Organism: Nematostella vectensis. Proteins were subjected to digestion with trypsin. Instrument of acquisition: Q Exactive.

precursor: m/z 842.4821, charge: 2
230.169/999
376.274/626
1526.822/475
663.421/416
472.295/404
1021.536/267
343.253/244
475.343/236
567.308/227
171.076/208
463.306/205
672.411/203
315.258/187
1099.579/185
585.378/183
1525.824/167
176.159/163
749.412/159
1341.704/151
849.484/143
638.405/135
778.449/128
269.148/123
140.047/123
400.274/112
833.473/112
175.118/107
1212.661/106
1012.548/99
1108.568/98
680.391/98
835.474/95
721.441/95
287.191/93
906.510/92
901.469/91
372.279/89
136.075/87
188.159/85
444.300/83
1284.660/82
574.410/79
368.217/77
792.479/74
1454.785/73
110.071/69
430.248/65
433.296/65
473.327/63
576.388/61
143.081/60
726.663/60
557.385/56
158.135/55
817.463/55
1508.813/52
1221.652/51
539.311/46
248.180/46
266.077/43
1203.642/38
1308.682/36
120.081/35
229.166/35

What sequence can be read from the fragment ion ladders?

The precursor ion (m/z 842.4821, charge 2+) has a neutral mass of 1682.950 Da.

Beginning at water plus a proton (19.018), read the y ions from the C-terminus:
y1 376.274: +357.256 = K(+229.16)
y2 463.306: +87.032 = S
y3 576.388: +113.082 = L/I
y4 663.421: +87.033 = S
y5 778.449: +115.028 = D
y6 849.484: +71.035 = A
y7 1012.548: +163.064 = Y
y8 1099.579: +87.031 = S
y9 1212.661: +113.082 = L/I
y10 1341.704: +129.043 = E
Gap between the last y ion and the whole peptide (MH+): 342.25 = L/I with the terminal +229.16

Stepping through the b ions from the N-terminus, beginning from a proton (1.007):
b1 343.253: +342.246 = L/I with the terminal +229.16
b2 472.295: +129.042 = E
b3 585.378: +113.083 = L/I
b4 672.411: +87.033 = S
b5 835.474: +163.063 = Y
b6 906.510: +71.036 = A
b7 1021.536: +115.026 = D
b8 1108.568: +87.032 = S
b9 1221.652: +113.084 = L/I
b10 1308.682: +87.030 = S
Gap between the last b ion and the whole peptide (MH+, less water): 357.26 = K(+229.16)

Sequence matched: [TMT6plex]-IELSYADSLSK[TMT6plex] (theoretical mass 1682.950 Da). The ladders do not distinguish L from I.

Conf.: 99%
Assignments: 136.075 -> imm. Y, 230.169 -> whole tag, 315.258 -> a1, 343.253 -> b1, 376.274 -> y1, 444.300 -> a2, 463.306 -> y2, 472.295 -> b2, 557.385 -> a3, 576.388 -> y3, 585.378 -> b3, 663.421 -> y4, 672.411 -> b4, 778.449 -> y5, 817.463 -> b5-H2O, 833.473 -> parent-H2O 2+, 835.474 -> b5, 849.484 -> y6, 906.510 -> b6, 1012.548 -> y7, 1021.536 -> b7, 1099.579 -> y8, 1108.568 -> b8, 1203.642 -> b9-H2O, 1212.661 -> y9, 1221.652 -> b9, 1308.682 -> b10, 1341.704 -> y10